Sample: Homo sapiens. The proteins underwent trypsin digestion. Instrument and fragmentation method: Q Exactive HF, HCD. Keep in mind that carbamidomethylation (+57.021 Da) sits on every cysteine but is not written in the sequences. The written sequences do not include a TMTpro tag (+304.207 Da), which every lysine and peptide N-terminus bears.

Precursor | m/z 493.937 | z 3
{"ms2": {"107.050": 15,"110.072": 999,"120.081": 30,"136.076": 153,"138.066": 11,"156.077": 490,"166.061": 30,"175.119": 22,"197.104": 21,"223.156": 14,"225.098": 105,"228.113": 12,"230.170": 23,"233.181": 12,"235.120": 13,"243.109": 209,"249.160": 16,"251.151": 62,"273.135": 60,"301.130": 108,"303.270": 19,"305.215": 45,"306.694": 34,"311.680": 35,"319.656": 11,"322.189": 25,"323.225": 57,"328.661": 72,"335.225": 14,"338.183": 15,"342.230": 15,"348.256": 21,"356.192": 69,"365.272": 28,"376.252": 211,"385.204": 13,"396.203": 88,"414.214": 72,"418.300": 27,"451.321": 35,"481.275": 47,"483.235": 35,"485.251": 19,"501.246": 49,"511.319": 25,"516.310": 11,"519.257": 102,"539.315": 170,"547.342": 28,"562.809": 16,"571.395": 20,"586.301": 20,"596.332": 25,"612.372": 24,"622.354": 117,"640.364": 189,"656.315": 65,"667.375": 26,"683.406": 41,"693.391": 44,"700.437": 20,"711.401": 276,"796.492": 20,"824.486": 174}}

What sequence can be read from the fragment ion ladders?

Precursor m/z 493.937 at 3+ works out to 1478.789 Da neutral mass.

Series: y; read from: C-terminus; start: water plus a proton (19.018):
y1 156.077: +137.059 = H
y2 243.109: +87.032 = S
y3 356.192: +113.083 = L/I
y4 519.257: +163.065 = Y
y5 656.315: +137.058 = H
Taking the last y ion from MH+ leaves 823.48 = a gap that this step does not resolve

b ions read from the N-terminal end; the starting point is a proton (1.007):
b1 376.252: +375.245 = A with the terminal +304.21
b2 539.315: +163.063 = Y
b3 640.364: +101.049 = T
b4 711.401: +71.037 = A
b5 824.486: +113.085 = L/I

The matching sequence is AYTALHYLSH, which has a calculated mass of 1478.784 Da. These steps cannot tell L from I.

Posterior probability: 99%
Matched peaks: imm. H at 110.07, imm. Y at 136.08, y1-H2O at 138.07, y1 at 156.08, int. LH-CO at 223.16, y2-H2O at 225.10, y2 at 243.11, int. LH at 251.15, int. HY-CO at 273.14, int. HY at 301.13, tag ion at 305.22, y5-H2O²⁺ at 319.66, int. ALH at 322.19, y5²⁺ at 328.66, y3-H2O at 338.18, a1 at 348.26, y3 at 356.19, b1 at 376.25, y6²⁺ at 385.20, int. LHY at 414.21, b6²⁺ at 481.28, int. ALHY at 485.25, y4-H2O at 501.25, a2 at 511.32, y4 at 519.26, b2 at 539.32, b7²⁺ at 562.81, a3 at 612.37, b3-H2O at 622.35, b3 at 640.36, y5 at 656.32, a4 at 683.41, b4-H2O at 693.39, b4 at 711.40, a5 at 796.49, b5 at 824.49